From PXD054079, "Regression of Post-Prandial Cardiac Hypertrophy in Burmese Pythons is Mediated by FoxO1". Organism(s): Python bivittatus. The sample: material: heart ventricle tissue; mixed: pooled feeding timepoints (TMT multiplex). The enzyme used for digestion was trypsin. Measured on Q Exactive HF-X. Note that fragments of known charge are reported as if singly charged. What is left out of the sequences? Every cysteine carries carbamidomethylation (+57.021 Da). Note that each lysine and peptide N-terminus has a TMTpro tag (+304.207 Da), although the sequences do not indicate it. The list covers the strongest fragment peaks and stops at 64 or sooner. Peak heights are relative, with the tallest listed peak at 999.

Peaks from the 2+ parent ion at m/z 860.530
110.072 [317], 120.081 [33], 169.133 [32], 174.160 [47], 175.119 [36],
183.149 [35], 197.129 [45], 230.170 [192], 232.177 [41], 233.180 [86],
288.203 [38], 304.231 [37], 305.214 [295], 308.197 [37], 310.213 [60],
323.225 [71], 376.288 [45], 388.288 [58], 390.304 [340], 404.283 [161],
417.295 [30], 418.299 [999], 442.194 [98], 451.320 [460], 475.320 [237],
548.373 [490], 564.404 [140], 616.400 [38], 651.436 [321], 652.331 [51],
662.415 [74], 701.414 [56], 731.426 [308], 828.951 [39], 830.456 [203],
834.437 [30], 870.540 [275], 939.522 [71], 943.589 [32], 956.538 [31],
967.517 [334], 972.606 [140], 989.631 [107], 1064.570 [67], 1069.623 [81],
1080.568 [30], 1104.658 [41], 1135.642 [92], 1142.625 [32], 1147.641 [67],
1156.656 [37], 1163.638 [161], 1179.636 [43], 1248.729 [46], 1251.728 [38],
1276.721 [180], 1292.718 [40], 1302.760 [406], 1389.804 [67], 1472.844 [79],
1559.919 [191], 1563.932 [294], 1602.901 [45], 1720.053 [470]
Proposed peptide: LPTDQPISIK [very strong, 99%]
Mods: only the fixed ones
Intensity explained: 48%
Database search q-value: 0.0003
Source protein: Laminin subunit alpha-2 (LAMA2, A0A9F5ICV6)
Protein's organism: Python bivittatus
Neutral mass: 1719.045 Da
Stretches of unproven order: P2-T3, Q5-P6
Peaks accounted for: 305.214: whole tag, 390.304: a1, 418.299: b1, 442.194: PTDQ internal, 451.320: y1, 564.404: y2, 616.400: b3, 651.436: y3, 652.331: PTDQPI internal, 731.426: b4, 956.538: b6, 972.606: y6-NH3, 989.631: y6, 1069.623: b7, 1104.658: y7, 1156.656: b8, 1251.728: b9-H2O, 1302.760: y9, 1720.053: p